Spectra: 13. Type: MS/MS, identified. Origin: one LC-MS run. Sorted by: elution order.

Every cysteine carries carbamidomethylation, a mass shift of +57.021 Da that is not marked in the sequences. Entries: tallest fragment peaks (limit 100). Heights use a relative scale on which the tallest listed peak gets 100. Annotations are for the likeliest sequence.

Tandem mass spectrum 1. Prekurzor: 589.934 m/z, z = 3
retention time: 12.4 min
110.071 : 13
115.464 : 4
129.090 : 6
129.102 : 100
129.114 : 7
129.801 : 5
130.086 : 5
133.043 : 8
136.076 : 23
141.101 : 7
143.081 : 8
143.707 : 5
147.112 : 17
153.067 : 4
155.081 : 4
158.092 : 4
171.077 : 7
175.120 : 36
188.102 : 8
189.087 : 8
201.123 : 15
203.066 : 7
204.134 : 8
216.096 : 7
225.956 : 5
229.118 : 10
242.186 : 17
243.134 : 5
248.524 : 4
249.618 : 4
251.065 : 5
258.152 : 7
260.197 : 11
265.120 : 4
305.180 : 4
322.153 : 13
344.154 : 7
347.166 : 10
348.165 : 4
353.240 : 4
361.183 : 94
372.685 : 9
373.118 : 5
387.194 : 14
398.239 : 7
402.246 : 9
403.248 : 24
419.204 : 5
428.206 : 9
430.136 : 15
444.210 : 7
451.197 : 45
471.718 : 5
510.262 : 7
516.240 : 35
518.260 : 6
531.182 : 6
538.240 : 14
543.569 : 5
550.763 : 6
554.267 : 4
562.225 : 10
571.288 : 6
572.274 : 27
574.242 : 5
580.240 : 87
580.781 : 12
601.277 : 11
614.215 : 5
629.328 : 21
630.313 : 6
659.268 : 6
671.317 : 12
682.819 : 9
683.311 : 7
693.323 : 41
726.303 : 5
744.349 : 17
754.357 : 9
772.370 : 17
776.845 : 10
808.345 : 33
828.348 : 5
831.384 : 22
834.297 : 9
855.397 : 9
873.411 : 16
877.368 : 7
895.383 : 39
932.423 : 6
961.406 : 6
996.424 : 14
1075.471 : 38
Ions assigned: 129.11 [Imm-R], 133.04 [Imm-C(cam)], 141.10 [b3-18^2], 153.07 [y2-17^2], 158.09 [y1-17], 175.12 [y1], 242.19 [b2], 322.15 [y2], 347.17 [y5^2], 373.12 [int. PCD], 428.21 [b8-18^2], 430.14 [int. GPCD], 451.20 [y3], 471.72 [b9-18^2], 516.24 [y4-64], 538.24 [b10^2], 562.23 [y4-18], 580.24 [y4], 629.33 [y5-64], 671.32 [b6], 693.32 [y5], 744.35 [y6-64], 754.36 [b7-18], 772.37 [b7], 808.35 [y6], 831.38 [y7-64], 855.40 [b8-18], 873.41 [b8], 877.37 [y7-18], 895.38 [y7], 996.42 [y8], 1075.47 [b10]
Assignment: LKGPCDTTSDLEEM(+15.99)R - very strong

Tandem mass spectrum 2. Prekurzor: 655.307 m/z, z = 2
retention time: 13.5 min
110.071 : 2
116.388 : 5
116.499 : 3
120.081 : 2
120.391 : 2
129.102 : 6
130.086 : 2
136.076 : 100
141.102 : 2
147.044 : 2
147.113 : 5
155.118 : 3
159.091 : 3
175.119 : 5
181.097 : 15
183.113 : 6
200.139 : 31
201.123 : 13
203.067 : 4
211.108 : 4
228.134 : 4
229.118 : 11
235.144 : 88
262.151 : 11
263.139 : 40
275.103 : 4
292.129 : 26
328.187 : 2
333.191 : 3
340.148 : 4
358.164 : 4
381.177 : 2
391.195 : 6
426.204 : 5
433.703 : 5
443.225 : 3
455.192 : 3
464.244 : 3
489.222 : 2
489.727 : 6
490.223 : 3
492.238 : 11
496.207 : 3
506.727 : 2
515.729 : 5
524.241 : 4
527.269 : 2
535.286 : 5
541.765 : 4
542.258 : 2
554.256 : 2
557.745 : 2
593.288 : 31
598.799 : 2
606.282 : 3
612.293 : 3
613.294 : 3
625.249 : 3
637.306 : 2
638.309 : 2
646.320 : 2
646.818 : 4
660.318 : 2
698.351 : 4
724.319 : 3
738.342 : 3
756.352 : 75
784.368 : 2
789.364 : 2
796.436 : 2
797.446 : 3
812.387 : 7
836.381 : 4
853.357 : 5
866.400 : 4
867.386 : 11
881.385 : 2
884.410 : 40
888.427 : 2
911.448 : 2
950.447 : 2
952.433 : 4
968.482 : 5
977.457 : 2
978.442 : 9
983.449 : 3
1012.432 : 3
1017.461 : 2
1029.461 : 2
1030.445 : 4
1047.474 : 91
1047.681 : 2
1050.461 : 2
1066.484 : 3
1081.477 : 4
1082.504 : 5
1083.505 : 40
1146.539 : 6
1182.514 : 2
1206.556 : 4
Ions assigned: 136.08 [Imm-Y], 175.12 [y1], 235.14 [a2], 262.15 [y2], 263.14 [b2], 292.13 [int. YQ], 391.20 [y3], 426.20 [b3], 433.70 [y7-18^2], 455.19 [int. YQY], 492.24 [y4], 515.73 [y8-17^2], 524.24 [y8^2], 554.26 [b4], 593.29 [y5], 738.34 [y6-18], 756.35 [y6], 866.40 [y7-18], 867.39 [y7-17], 884.41 [y7], 1029.46 [y8-18], 1030.45 [b8-18], 1047.47 [y8], 1146.54 [y9]
Assignment: YVYQYTTESR - very strong
Likely also present: EVEVEVESM(+15.99)DK, 2+, precursor 655.30. Ions: 147.11 [y1], 229.12 [b2], 496.21 [y4], 625.25 [y5], 724.32 [y6], 853.36 [y7], 952.43 [y8], 1081.48 [y9]

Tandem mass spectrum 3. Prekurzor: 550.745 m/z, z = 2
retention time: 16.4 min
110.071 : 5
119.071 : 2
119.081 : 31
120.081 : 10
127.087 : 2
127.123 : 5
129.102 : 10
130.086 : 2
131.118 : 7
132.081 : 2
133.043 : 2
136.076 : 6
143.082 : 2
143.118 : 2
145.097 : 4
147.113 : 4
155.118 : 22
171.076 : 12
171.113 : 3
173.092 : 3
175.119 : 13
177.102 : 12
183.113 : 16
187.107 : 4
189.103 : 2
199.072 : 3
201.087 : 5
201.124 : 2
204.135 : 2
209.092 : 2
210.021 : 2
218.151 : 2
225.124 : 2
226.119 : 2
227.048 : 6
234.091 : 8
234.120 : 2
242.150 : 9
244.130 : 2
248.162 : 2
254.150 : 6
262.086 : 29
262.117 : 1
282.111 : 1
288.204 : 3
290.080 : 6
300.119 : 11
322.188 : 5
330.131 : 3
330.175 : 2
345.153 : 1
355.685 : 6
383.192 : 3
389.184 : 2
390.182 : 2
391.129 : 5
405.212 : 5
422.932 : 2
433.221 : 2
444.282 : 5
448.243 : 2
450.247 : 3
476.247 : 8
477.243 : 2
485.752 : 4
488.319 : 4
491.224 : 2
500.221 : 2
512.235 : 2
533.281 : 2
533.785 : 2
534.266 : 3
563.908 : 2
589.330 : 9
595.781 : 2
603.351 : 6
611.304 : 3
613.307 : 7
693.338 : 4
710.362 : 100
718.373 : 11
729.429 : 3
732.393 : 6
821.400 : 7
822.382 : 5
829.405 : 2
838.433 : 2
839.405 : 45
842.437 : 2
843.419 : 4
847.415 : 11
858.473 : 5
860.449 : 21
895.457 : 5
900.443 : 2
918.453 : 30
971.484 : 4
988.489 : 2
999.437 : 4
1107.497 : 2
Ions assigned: 120.08 [Imm-F], 133.04 [Imm-C(cam)], 136.08 [Imm-Y], 175.12 [y1], 234.09 [a2], 262.09 [b2], 322.19 [y2], 355.69 [y5^2], 389.18 [int. PYQ], 391.13 [b3], 433.22 [y3-17], 450.25 [y3], 500.22 [y7^2], 613.31 [y4], 693.34 [y5-17], 710.36 [y5], 821.40 [y6-18], 822.38 [y6-17], 839.41 [y6], 999.44 [y7]
Assignment: TCEPYQFR - very strong

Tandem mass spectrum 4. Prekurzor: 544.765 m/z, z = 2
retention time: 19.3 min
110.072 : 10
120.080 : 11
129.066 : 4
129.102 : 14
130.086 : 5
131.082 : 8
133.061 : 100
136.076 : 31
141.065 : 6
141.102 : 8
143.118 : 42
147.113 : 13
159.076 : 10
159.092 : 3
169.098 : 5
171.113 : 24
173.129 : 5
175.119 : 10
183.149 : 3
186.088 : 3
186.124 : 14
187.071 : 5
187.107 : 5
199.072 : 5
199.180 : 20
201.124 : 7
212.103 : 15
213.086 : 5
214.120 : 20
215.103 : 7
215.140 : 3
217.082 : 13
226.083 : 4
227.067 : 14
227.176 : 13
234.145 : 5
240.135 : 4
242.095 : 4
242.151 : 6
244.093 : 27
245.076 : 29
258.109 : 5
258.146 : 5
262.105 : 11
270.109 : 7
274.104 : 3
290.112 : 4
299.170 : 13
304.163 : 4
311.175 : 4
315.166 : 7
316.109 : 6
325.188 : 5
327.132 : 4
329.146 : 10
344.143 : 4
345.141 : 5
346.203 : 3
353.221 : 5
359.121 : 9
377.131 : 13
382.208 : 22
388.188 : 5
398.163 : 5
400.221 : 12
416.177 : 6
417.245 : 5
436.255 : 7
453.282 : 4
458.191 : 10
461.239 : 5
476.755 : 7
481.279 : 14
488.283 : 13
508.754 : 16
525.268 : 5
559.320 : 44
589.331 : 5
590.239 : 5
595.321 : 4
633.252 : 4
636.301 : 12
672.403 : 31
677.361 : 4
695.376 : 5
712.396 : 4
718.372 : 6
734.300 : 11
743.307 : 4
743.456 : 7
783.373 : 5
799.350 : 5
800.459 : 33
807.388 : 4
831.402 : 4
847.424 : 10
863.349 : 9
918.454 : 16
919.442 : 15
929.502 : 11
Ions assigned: 133.06 [y1], 143.12 [a2], 171.11 [b2], 244.09 [y2-18], 245.08 [y2-17], 262.11 [y2], 299.17 [b3], 315.17 [int. TVN], 329.15 [int. NVD], 344.14 [int. VDE], 359.12 [y3-18], 377.13 [y3], 382.21 [b4-18], 400.22 [b4], 458.19 [y4-18], 481.28 [b5-18], 590.24 [y5], 595.32 [b6-18], 695.38 [b7-17], 712.40 [b7]
Assignment: GLQTVNVDEN - very strong
Likely also present: ASEGAIAAIER, 2+, precursor 544.29. Ions: 159.08 [b2], 175.12 [y1], 304.16 [y2], 345.14 [b4], 416.18 [b5], 417.25 [y3], 488.28 [y4], 559.32 [y5], 672.40 [y6], 800.46 [y8], 929.50 [y9]

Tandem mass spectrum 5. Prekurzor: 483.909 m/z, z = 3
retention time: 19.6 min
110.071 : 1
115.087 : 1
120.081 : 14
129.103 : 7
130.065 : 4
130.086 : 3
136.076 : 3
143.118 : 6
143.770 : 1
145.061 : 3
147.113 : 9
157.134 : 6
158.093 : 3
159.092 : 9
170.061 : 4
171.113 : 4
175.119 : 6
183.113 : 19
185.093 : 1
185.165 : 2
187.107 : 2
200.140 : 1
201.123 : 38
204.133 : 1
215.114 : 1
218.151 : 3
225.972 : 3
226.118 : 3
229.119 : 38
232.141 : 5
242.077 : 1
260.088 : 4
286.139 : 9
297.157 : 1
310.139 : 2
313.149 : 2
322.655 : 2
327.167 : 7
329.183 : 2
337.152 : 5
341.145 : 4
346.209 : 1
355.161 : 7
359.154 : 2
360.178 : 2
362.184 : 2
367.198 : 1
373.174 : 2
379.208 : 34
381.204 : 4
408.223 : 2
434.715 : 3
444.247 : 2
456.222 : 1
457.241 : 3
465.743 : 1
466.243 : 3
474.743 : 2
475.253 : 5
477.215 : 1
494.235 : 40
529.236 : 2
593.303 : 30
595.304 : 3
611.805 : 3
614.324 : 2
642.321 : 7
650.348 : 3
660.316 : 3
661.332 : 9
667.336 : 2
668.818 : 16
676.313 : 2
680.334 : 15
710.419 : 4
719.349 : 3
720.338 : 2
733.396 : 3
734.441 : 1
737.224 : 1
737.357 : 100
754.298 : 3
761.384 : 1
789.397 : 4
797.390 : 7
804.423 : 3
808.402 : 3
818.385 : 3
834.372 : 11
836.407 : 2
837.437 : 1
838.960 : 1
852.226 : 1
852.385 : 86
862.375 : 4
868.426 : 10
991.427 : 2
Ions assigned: 120.08 [Imm-F], 129.10 [y1-18], 130.09 [y1-17], 147.11 [y1], 159.09 [Imm-W], 200.14 [a2], 201.12 [y2-17], 218.15 [y2], 313.15 [b5-17^2], 322.66 [y5-17^2], 329.18 [y3-17], 346.21 [y3], 457.24 [y4-18], 475.25 [y4], 611.81 [y9^2], 614.32 [a5], 642.32 [b5], 660.32 [y10-17^2], 661.33 [y5], 668.82 [y10^2], 789.40 [b6], 808.40 [y6]
Assignment: INREEFWEQAK - very strong
Likely also present: LDGSVDFGR, 2+, precursor 483.24. Ions: 175.12 [y1], 229.12 [b2], 232.14 [y2], 286.14 [b3], 373.17 [b4], 379.21 [y3], 494.24 [y4], 593.30 [y5], 680.33 [y6], 737.36 [y7], 852.39 [y8]

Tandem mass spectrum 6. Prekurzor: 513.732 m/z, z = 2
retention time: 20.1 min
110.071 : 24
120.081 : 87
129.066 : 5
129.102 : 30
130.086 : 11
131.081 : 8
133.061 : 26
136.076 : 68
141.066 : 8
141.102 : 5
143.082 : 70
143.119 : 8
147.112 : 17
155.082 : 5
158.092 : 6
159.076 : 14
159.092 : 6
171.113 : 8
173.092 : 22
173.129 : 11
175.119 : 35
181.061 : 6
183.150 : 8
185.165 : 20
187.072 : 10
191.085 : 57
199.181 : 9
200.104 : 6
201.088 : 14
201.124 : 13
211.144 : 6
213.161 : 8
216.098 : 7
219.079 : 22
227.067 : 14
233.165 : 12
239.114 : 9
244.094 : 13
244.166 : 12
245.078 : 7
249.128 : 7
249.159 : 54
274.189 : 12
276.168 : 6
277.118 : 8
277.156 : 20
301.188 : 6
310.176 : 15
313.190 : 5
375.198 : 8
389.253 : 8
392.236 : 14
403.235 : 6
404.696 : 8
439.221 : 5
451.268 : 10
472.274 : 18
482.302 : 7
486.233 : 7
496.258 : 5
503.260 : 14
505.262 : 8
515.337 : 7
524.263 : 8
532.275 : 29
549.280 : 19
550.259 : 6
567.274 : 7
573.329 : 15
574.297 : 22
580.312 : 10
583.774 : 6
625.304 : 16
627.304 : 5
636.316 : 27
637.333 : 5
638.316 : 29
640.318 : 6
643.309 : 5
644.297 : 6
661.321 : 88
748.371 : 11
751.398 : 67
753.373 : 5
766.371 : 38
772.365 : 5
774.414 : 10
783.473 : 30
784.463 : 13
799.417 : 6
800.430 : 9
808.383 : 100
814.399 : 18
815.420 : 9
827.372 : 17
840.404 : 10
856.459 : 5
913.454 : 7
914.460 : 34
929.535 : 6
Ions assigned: 120.08 [Imm-F], 158.09 [y1-17], 175.12 [y1], 191.09 [a2], 219.08 [b2], 274.19 [y2], 403.24 [y3], 404.70 [y6^2], 532.28 [y4], 643.31 [y5-18], 644.30 [y5-17], 661.32 [y5], 808.38 [y6]
Assignment: SMFEEEVR - very strong

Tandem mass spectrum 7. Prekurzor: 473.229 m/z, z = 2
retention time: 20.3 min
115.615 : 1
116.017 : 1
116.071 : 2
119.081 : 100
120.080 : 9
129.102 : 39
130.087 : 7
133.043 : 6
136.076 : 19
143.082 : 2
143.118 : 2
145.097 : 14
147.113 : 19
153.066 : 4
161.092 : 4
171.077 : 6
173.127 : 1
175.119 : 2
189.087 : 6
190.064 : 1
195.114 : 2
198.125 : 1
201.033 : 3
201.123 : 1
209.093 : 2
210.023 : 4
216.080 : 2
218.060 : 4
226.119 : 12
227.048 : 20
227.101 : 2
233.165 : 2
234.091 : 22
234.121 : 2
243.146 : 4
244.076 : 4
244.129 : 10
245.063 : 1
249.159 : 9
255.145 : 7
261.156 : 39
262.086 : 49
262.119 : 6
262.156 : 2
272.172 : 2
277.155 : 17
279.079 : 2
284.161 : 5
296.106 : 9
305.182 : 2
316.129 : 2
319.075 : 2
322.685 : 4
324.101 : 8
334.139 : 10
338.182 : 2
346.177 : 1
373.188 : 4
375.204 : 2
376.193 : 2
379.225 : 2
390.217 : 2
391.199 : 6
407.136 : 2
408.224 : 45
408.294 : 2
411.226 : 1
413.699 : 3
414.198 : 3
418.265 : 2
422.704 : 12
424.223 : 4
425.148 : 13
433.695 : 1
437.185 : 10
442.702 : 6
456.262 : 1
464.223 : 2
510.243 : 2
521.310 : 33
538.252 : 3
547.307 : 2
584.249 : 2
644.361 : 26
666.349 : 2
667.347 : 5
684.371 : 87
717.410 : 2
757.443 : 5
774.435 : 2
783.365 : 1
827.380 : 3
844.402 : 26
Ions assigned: 120.08 [Imm-F], 129.10 [y1-18], 130.09 [y1-17], 133.04 [Imm-C(cam)], 136.08 [Imm-Y], 147.11 [y1], 234.09 [a2], 243.15 [y2-18], 244.08 [b2-18], 244.13 [y2-17], 249.16 [int. YL-28], 261.16 [y2], 262.09 [b2], 262.12 [int. FN], 277.16 [int. YL], 296.11 [int. CY-28], 324.10 [int. CY], 375.20 [int. LFN], 390.22 [y3-18], 391.20 [y3-17], 407.14 [b3-18], 408.22 [y3], 422.70 [y6^2], 424.22 [int. YLF], 425.15 [b3], 437.19 [int. CYL], 464.22 [precursor-18^2], 521.31 [y4], 667.35 [y5-17], 684.37 [y5], 827.38 [y6-17], 844.40 [y6]
Assignment: TCYLFNK - very strong

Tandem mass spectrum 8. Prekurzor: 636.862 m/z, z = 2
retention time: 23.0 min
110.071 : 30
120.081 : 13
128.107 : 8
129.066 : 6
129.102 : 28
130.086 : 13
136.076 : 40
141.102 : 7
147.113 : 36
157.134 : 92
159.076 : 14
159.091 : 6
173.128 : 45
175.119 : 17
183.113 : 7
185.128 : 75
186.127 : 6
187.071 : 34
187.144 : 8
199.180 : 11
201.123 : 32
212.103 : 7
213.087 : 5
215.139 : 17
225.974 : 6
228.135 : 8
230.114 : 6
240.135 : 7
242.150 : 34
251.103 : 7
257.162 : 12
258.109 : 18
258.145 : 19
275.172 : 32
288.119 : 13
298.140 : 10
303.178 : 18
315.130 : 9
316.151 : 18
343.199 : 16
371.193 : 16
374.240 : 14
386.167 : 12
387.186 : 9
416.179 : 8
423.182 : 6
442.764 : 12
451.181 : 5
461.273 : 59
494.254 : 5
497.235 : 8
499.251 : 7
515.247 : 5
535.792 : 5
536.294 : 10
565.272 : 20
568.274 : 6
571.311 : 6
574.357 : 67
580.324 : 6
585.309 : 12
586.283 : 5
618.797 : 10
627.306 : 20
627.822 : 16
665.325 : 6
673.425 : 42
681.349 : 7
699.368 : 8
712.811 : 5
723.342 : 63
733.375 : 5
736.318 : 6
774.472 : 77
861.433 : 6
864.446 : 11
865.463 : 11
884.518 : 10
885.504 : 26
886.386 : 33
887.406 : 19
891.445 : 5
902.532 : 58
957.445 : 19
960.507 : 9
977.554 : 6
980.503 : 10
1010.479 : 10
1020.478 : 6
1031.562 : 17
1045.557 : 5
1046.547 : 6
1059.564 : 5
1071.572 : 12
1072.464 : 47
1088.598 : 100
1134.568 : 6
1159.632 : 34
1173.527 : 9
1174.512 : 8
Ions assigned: 129.07 [int. AG], 129.10 [y1-18], 130.09 [y1-17], 147.11 [y1], 157.13 [a2], 159.08 [int. GE-28], 185.13 [b2], 187.07 [int. GE], 212.10 [int. QT-18], 228.14 [int. VQ], 230.11 [int. QT], 242.15 [b3], 257.16 [y2-18], 258.11 [int. EQ], 258.15 [y2-17], 275.17 [y2], 315.13 [int. GEQ], 343.20 [a4], 371.19 [b4], 374.24 [y3], 386.17 [int. AGEQ], 416.18 [int. GEQT], 442.76 [y8-18^2], 461.27 [y4], 499.25 [b5], 535.79 [y10-18^2], 571.31 [y11-18^2], 574.36 [y5], 580.32 [y11^2], 673.43 [y6], 699.37 [b7], 774.47 [y7], 884.52 [y8-18], 885.50 [y8-17], 902.53 [y8], 1071.57 [y10-17], 1088.60 [y10], 1159.63 [y11]
Assignment: LAGEQTVLSVQK - very strong
Likely also present: VTDAYSAFDAGR, 2+, precursor 636.79. Ions: 175.12 [y1], 201.12 [b2], 303.18 [y3], 316.15 [b3], 387.19 [b4], 565.27 [y5], 723.34 [y7], 957.45 [y9], 1072.46 [y10]

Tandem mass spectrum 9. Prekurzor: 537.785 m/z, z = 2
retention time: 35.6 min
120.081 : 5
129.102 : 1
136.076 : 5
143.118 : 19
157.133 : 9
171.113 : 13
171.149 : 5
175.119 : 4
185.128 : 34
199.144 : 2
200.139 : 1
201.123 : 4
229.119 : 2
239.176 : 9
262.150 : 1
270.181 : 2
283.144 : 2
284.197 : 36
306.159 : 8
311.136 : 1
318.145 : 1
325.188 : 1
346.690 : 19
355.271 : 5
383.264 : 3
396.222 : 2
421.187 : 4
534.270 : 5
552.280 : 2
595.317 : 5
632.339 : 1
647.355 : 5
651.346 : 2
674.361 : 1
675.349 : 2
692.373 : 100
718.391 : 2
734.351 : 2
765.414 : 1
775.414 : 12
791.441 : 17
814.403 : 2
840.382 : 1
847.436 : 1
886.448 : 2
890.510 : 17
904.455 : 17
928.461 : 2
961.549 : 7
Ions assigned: 143.12 [a2], 171.11 [b2], 175.12 [y1], 306.16 [y2], 421.19 [y3], 534.27 [y4], 647.36 [y5], 718.39 [y6], 775.41 [y7], 886.45 [y8-18], 904.46 [y8]
Assignment: AVEGALLDMR - very strong

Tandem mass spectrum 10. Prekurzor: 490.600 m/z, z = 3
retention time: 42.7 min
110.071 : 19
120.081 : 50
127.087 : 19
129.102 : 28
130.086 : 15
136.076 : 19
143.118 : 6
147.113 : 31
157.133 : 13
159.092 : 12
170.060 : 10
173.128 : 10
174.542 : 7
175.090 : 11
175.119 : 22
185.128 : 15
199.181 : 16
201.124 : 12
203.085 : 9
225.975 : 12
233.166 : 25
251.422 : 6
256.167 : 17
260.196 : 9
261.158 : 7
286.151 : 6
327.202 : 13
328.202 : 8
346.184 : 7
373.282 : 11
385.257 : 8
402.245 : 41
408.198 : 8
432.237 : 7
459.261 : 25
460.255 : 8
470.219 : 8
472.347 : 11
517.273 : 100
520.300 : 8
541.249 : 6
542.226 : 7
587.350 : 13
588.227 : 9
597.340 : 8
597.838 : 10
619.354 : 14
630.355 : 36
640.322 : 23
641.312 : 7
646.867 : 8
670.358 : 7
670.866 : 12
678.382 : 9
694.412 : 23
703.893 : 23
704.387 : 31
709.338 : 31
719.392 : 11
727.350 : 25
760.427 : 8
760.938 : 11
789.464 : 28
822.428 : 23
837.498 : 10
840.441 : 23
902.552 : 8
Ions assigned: 110.07 [Imm-H], 120.08 [Imm-F], 175.12 [y1], 328.20 [y3-17], 402.25 [y4], 470.22 [b5], 517.27 [y5], 520.30 [y11-18^2], 541.25 [b6], 597.84 [y12^2], 630.36 [y6], 640.32 [b7], 709.34 [b8-18], 727.35 [b8], 822.43 [b9-18], 840.44 [b9]
Assignment: AFGHGAVSLLDGGLR - very strong

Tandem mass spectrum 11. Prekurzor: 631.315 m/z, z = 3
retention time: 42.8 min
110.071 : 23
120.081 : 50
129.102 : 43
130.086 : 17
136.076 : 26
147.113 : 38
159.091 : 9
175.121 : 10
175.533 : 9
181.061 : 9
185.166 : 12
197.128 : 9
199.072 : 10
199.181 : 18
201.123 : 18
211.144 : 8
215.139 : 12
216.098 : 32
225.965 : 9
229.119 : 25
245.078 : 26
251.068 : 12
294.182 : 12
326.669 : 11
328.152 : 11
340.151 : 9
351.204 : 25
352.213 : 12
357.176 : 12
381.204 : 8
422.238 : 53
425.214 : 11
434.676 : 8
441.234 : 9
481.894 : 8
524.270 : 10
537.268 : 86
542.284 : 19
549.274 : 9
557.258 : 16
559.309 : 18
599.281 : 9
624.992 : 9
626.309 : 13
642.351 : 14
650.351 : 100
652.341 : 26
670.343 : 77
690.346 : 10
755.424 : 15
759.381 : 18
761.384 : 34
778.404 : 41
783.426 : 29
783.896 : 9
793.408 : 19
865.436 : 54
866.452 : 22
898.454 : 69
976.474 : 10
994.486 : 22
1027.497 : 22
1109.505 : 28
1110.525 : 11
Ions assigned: 120.08 [Imm-F], 129.10 [y1-18], 130.09 [y1-17], 147.11 [y1], 201.12 [int. LD-28], 211.14 [b2], 216.10 [int. SQ], 229.12 [int. LD], 245.08 [int. DE], 294.18 [y2], 328.15 [int. PTE], 351.20 [y3], 357.18 [int. QLD], 422.24 [y4], 441.23 [b4], 524.27 [b5-18], 537.27 [y5], 542.28 [b5], 557.26 [int. PTETQ], 642.35 [a6], 650.35 [y6], 670.34 [b6], 761.38 [y7-17], 778.40 [y7], 783.43 [b7], 865.44 [y8], 898.45 [b8], 976.47 [y9-18], 994.49 [y9], 1027.50 [b9], 1109.51 [y10]
Assignment: LPTETQLDESQIDAGFK - very strong

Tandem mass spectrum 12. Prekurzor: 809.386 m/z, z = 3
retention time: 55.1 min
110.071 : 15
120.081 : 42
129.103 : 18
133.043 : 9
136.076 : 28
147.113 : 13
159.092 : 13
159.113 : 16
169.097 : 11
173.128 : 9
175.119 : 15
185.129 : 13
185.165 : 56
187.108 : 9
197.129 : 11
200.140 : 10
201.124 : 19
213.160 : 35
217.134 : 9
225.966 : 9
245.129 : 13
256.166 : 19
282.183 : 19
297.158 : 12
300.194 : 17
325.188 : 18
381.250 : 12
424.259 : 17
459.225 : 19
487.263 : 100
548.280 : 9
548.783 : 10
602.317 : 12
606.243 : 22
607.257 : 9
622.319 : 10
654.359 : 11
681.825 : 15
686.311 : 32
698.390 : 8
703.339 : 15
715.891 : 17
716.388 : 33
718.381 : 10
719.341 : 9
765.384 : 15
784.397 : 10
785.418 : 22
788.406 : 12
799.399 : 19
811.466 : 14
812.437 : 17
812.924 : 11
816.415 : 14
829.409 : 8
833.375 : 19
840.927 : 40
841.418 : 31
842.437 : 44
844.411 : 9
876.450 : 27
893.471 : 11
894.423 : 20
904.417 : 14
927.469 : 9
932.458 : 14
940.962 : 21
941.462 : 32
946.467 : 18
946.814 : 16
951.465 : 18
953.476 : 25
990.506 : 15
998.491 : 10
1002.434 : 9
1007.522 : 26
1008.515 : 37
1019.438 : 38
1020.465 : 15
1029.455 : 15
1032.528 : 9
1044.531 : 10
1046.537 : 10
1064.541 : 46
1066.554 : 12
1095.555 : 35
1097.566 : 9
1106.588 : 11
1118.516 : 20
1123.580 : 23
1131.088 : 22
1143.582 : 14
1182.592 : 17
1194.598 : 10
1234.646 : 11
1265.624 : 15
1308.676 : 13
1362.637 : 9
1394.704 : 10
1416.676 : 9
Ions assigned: 110.07 [Imm-H], 120.08 [Imm-F], 136.08 [Imm-Y], 175.12 [y1], 197.13 [b2-18], 245.13 [y2-17], 459.23 [int. PFVD], 606.24 [y5], 681.83 [y12^2], 719.34 [y6], 788.41 [b7], 833.38 [y7], 904.42 [y8], 951.47 [b8], 1002.43 [y9-17], 1019.44 [y9], 1046.54 [b9-18], 1064.54 [b9], 1118.52 [y10], 1143.58 [b10-18], 1308.68 [b11], 1362.64 [y12]
Assignment: TIVYHSSYLPFVDANIDDNSR - strong
Likely also present: IAALQSAGVVVSM(+15.99)SPAQLGSTM(+15.99)FK, 3+, precursor 809.09. Ions: 147.11 [y1], 185.13 [b2], 256.17 [b3], 811.47 [b9], 927.47 [y8], 1095.56 [y10], 1182.59 [y11]

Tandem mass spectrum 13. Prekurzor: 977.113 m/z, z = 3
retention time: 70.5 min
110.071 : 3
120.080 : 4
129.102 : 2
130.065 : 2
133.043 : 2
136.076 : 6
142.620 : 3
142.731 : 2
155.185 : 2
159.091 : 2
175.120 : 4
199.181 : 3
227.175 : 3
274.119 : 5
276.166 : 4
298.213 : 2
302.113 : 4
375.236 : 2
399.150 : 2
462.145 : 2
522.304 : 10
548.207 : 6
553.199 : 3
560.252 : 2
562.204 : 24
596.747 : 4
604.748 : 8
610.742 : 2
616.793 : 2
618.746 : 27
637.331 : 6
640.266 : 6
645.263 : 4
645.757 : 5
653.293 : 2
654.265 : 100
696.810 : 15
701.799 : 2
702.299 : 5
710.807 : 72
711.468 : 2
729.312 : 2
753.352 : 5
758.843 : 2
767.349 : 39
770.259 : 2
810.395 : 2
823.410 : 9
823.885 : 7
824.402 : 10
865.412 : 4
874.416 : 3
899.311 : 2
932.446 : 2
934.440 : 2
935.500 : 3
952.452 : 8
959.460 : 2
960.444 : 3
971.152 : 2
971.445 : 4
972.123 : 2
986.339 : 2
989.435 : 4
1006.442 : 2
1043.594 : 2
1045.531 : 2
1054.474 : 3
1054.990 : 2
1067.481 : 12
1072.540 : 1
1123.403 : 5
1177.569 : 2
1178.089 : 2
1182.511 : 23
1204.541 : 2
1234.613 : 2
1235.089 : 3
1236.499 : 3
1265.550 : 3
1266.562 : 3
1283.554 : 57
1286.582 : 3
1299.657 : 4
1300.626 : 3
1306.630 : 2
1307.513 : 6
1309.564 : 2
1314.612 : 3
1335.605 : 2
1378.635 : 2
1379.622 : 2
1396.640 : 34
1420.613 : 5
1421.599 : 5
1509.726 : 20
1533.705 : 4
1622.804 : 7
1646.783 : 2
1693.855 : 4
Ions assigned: 110.07 [Imm-H], 120.08 [Imm-F], 133.04 [Imm-C(cam)], 159.09 [Imm-W], 175.12 [y1], 199.18 [int. IL-28], 227.18 [int. IL], 274.12 [a2], 276.17 [y2], 298.21 [int. LAI], 302.11 [b2], 375.24 [y3], 462.15 [b3], 522.30 [y4], 553.20 [b9-18^2], 562.20 [b9^2], 618.75 [b10^2], 637.33 [y5], 645.26 [b11-18^2], 645.76 [b11-17^2], 654.27 [b11^2], 701.80 [b12-18^2], 702.30 [b12-17^2], 710.81 [b12^2], 758.84 [b13-17^2], 767.35 [b13^2], 770.26 [b6], 823.41 [y6], 823.89 [b14^2], 865.41 [b15-18^2], 874.42 [b15^2], 899.31 [b7], 934.44 [y7-18], 952.45 [y7], 971.45 [precursor-17^3], 986.34 [b8], 989.44 [b17^2], 1067.48 [y8], 1123.40 [b9], 1177.57 [y20^2], 1182.51 [y9], 1236.50 [b10], 1265.55 [y10-18], 1266.56 [y10-18 M+1], 1283.55 [y10], 1307.51 [b11], 1314.61 [y22^2], 1378.64 [y11-18], 1379.62 [y11-17], 1396.64 [y11], 1420.61 [b12], 1509.73 [y12], 1533.71 [b13], 1622.80 [y13], 1646.78 [b14], 1693.86 [y14]
Assignment: DWCNGHESHLAILITDDEWDFVTR - very strong

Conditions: The sample material stems from Scophthalmus maximus. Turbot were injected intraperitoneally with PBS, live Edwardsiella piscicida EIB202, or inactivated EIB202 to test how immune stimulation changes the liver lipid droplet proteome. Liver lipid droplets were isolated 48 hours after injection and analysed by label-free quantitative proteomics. The sample: material: liver lipid droplets; time: 48 hours post-injection; treatment: PBS injection (control). Proteolytic enzyme: trypsin. Instrument: Q Exactive HF; fragmentation: HCD.